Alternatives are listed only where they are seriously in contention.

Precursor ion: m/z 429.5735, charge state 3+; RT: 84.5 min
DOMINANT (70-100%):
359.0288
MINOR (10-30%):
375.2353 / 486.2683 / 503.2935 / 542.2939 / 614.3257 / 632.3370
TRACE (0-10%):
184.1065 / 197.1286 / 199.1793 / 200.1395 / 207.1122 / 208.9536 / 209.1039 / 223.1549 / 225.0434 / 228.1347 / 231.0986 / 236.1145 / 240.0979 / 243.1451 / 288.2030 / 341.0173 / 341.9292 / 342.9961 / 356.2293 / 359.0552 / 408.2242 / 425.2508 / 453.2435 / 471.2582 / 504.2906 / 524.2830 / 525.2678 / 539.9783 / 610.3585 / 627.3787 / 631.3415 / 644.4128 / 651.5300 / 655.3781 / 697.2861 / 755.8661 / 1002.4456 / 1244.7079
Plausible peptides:
1. KNLDAIEQSIR [very high]
PTMs: none | Theoretical neutral mass: 1285.6990 Da | Cleavages seen: 8 of 10 | Protein's organism: Chlorobaculum tepidum
Fragment annotation:
y2: 288.2030
y3: 375.2353
y4: 503.2935
y5: 632.3370
b2: 243.1451
b3: 356.2293
b4: 471.2582
b5: 542.2939
b6: 655.3781
y4-NH3: 486.2683
y5-H2O: 614.3257
b4-H2O: 453.2435
b5-H2O: 524.2830
b5-NH3: 525.2678
a6: 627.3787
internal NL-CO: 200.1395
internal NL: 228.1347

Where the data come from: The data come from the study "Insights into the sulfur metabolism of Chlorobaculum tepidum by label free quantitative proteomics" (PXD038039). The biological source of the sample is Chlorobaculum tepidum TLS. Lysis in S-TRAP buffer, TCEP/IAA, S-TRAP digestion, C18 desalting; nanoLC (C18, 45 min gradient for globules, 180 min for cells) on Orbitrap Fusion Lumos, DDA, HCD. Sample conditions: material: whole cell lysate; time: 40 hours post incubation. Protein digestion was performed with trypsin. Fragmentation by HCD.